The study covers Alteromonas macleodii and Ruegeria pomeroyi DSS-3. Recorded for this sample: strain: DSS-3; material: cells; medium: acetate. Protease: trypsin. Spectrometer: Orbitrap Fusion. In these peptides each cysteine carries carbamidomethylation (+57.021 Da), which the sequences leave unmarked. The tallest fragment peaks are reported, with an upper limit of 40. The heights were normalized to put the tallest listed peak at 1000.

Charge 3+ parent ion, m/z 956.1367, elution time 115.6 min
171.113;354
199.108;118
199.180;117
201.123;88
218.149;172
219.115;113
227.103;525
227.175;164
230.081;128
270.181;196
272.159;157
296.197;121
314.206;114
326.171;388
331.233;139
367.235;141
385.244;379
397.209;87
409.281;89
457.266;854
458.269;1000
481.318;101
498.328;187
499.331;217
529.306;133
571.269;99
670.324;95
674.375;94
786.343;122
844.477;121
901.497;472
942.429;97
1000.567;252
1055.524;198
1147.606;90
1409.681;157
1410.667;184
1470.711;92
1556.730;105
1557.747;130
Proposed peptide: AVVAGEYDHLPEGAFYM[Oxidation]VGGIDEVIAK
Probability correct: 0.99
Alternative assignments: -
PTMs: oxidation on M17
Formula: C130H196N30O41S
Calculated monoisotopic mass: 2865.3895 Da
Error: -0.4 ppm
Intensity explained: 34%
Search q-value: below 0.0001
Taxon: Ruegeria pomeroyi
Peaks accounted for:
m/z 901.497: y9
m/z 171.113: b2
m/z 1000.567: y10
m/z 1055.524: b10
m/z 270.181: b3
m/z 218.149: y2
m/z 1409.681: b14
m/z 331.233: y3
m/z 1557.747: b15 M+1
m/z 844.477: y8
m/z 314.206: y3-NH3
m/z 1556.730: b15
m/z 942.429: b9
m/z 674.375: y6
m/z 1147.606: y11
m/z 201.123: y2-NH3
m/z 397.209: int LPEG